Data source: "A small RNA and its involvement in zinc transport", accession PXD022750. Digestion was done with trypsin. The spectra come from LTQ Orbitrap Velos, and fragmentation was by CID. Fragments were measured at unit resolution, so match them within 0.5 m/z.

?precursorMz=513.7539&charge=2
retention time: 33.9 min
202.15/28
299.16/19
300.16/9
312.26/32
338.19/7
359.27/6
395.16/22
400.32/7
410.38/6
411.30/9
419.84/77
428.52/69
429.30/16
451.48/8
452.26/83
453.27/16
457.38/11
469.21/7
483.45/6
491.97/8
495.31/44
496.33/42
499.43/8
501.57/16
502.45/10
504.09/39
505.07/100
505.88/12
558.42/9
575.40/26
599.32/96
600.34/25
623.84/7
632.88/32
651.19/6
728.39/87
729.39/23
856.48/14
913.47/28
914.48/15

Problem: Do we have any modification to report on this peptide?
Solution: No reportable modification.

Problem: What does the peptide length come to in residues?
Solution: 9 residues in total.

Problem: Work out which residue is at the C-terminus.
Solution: R (arginine).

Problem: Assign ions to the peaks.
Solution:
* 338.19 = y2 +YR
* 395.16 = y3 +G
* 452.26 = y4 +G
* 599.32 = y5 +F
* 728.39 = y6 +E
* 856.48 = y7 +Q
* 913.47 = y8 +G
* 457.38 = y8++
* 299.16 = b3 +LGQ
* 575.40 = b5 +EF
* 410.38 = b4-H2O
* 411.30 = b4-NH3
* 400.32 = a4
* 505.07 = parent-H2O++
* 453.27 = y4 13C
* 600.34 = y5 13C
* 729.39 = y6 13C
* 914.48 = y8 13C

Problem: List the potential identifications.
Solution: LGQEFGGYR, 99%

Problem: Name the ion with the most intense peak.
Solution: The signal at m/z 505.07 corresponds to parent-H2O++, namely the whole peptide after loss of water.